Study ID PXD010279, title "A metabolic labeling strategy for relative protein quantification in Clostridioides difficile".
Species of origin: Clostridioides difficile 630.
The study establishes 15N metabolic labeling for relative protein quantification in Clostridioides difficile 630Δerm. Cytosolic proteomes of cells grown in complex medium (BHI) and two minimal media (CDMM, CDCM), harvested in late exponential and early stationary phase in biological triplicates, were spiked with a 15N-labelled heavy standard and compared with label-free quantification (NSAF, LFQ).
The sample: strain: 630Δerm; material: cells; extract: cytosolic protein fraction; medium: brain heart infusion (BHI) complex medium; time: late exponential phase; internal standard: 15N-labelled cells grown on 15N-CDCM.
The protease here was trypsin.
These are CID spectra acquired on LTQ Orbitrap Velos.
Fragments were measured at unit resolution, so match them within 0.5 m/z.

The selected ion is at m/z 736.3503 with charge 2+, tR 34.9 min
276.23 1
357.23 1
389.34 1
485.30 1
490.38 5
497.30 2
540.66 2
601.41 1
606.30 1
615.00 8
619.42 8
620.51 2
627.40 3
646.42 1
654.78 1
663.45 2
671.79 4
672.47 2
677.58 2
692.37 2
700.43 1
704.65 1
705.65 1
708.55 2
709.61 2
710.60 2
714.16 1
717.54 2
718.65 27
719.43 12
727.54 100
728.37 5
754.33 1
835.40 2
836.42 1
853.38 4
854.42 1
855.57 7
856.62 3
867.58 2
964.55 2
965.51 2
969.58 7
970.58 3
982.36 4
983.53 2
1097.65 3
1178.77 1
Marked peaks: y(2) at 276.23 | y(3) at 389.34 | y(4) at 490.38 | y(10) 2+ at 615.00 | y(5) at 619.42 | y(5) 13C at 620.51 | y(6) at 718.65 | precursor-H2O 2+ at 727.54 | b(6) at 754.33 | b(7)-H2O at 835.40 | b(7) at 853.38 | b(7) 13C at 854.42 | y(7) at 855.57 | y(7) 13C at 856.62 | y(8) at 969.58 | y(8) 13C at 970.58 | b(8) at 982.36 | b(8) 13C at 983.53 | y(9) at 1097.65
Candidate: ENMQNHVETLTR [secure, 99%]
Formula: C59H98N20O22S; Calculated monoisotopic mass: 1470.6885 Da; Precursor error: -1.7 ppm; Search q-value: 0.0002; Observed mass: 1470.686 Da; Order not shown by the fragments: E1-N2, T11-R12